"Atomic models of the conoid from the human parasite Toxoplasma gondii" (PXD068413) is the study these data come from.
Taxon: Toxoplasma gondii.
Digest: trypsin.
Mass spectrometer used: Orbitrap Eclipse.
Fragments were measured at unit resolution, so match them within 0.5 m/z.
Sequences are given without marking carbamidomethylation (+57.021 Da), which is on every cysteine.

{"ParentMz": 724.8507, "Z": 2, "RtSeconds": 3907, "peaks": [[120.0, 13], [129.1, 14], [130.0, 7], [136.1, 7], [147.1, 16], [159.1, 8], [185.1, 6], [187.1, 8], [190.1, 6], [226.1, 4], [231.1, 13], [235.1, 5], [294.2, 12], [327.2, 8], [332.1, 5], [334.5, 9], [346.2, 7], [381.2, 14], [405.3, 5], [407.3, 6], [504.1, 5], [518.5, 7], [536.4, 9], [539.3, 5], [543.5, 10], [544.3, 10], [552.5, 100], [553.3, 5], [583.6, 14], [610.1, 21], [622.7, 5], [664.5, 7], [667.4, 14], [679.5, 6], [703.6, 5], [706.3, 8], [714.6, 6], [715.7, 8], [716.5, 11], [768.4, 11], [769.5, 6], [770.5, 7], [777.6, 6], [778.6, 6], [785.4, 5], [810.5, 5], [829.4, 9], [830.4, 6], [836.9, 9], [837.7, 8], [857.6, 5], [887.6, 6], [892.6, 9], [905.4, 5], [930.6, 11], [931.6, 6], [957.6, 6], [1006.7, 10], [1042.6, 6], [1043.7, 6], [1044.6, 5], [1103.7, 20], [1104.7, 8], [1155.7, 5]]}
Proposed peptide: DDDPNDLKELFK (0.99)
Modifications: none | Calculated mass: 1447.6831 Da | Share of listed intensity explained: 55% | Order not fixed by the main ion series: none
Fragment annotation:
120.0: immonium F
129.1: y1-H2O
147.1: y1
231.1: b2
294.2: y2
346.2: b3
407.3: y3
518.5: y4-H2O
536.4: y4
539.3: b5-H2O
543.5: y9-H2O²⁺
552.5: y9²⁺
610.1: y10²⁺
664.5: y5
667.4: y11²⁺
768.4: b7-NH3
769.5: b7-NH3 M+1
777.6: y6
785.4: b7
892.6: y7
1006.7: y8
1042.6: b9
1103.7: y9
1104.7: y9 M+1
1155.7: b10